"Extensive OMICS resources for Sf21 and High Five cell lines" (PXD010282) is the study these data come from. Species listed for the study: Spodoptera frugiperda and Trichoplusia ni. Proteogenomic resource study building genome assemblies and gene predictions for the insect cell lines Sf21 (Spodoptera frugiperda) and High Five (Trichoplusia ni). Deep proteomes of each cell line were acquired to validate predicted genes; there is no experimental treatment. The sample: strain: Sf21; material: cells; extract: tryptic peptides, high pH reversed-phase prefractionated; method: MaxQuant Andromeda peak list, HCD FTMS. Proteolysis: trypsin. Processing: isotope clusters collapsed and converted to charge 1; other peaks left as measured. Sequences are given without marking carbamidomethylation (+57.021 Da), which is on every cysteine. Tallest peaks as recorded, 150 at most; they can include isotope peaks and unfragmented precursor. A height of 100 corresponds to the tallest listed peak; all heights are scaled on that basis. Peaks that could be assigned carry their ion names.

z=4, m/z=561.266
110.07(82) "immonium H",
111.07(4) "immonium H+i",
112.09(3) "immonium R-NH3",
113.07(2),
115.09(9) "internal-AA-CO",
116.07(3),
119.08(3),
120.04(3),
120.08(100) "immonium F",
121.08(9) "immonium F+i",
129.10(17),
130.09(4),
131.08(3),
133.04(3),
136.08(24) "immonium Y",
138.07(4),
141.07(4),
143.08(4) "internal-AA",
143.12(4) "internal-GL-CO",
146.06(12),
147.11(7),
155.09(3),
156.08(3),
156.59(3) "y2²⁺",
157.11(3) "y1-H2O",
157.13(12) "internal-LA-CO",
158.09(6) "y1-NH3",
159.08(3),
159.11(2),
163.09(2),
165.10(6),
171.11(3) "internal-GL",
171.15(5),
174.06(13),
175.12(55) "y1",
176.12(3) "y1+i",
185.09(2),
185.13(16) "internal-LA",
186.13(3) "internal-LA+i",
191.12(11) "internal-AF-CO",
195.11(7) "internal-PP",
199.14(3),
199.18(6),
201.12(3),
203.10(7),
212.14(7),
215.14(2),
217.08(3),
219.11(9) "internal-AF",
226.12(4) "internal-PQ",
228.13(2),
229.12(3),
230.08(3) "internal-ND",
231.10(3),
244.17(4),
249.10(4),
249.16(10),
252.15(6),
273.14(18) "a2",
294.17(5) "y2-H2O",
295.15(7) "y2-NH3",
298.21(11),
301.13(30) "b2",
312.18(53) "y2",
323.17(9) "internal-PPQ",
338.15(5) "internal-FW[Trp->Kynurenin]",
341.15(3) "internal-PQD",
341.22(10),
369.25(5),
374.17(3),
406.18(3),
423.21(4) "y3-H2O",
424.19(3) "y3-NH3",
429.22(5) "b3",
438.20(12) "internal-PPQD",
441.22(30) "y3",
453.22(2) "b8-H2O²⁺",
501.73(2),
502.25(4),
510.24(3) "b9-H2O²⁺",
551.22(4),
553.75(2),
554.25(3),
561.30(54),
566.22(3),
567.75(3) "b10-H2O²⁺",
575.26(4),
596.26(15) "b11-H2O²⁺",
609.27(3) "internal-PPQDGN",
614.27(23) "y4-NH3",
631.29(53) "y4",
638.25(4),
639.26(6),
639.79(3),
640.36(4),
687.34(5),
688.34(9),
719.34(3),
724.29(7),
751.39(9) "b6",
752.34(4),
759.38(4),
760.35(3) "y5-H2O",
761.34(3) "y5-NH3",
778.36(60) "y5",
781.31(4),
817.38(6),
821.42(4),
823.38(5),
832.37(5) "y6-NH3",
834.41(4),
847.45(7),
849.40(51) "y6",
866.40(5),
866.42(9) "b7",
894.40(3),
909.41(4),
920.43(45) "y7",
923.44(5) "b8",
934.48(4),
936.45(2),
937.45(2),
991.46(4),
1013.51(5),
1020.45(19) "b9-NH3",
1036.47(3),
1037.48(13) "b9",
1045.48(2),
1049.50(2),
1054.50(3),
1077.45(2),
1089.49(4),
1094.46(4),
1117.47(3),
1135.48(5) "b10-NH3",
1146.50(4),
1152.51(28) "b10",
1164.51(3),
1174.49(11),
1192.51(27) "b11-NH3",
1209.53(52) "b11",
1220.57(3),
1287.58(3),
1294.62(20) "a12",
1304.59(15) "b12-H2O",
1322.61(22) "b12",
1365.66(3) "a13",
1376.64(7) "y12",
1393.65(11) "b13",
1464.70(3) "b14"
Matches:
- HYKPPQDGNDGLAAFW[Trp->Kynurenin]EHR (0.90)
Modified residues: oxidation to kynurenine on W16 | Monoisotopic mass: 2241.0352 Da | Intensity explained: 71% | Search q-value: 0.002 | Observed mass: 2241.035 Da | Residues whose order the peaks leave open: H1-Y2, P4-Q6